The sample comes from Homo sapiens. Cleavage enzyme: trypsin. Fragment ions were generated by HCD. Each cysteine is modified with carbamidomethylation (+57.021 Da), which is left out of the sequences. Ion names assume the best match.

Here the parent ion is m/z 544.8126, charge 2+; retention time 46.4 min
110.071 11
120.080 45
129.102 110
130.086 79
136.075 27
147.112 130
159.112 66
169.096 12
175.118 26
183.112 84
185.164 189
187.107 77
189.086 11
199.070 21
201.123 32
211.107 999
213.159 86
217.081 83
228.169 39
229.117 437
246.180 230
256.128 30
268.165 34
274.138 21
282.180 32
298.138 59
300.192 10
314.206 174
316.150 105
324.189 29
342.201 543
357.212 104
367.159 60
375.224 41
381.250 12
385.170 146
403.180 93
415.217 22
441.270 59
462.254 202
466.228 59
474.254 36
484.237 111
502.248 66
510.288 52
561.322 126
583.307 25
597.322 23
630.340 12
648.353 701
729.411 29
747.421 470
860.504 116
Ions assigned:
129.102	y1-H2O
130.086	y1-NH3
147.112	y1
159.112	VS-CO internal
169.096	VS-H2O internal
185.164	VL-CO internal
187.107	VS internal
189.086	SE-CO internal
199.070	SE-H2O internal
201.123	a2
211.107	b2-H2O
213.159	VL internal
217.081	SE internal
228.169	y2-H2O
229.117	b2
246.180	y2
256.128	SVS-H2O internal
274.138	SVS internal
282.180	LVS-H2O internal
298.138	VSE-H2O internal
300.192	LVS internal
314.206	a3
316.150	VSE internal
324.189	b3-H2O
342.201	b3
357.212	y3-H2O
375.224	y3
403.180	SVSE internal
415.217	VSEV internal
441.270	b4
462.254	y4
510.288	b5-H2O
561.322	y5
630.340	y6-H2O
648.353	y6
729.411	y7-H2O
747.421	y7
860.504	y8
Possible sequences:
#1 [Acetyl]-SVLVSVSEVK | confident, 99%
Modifications: acetylation on the N-terminus; Molecular formula: C48H85N11O17; Calculated monoisotopic mass: 1087.6125 Da; Intensity explained: 88%; Backbone bonds with an ion: 8 of 9; Protein's organism: Homo sapiens; Measured neutral mass: 1087.611 Da; Residues the ladder does not order: S1-V2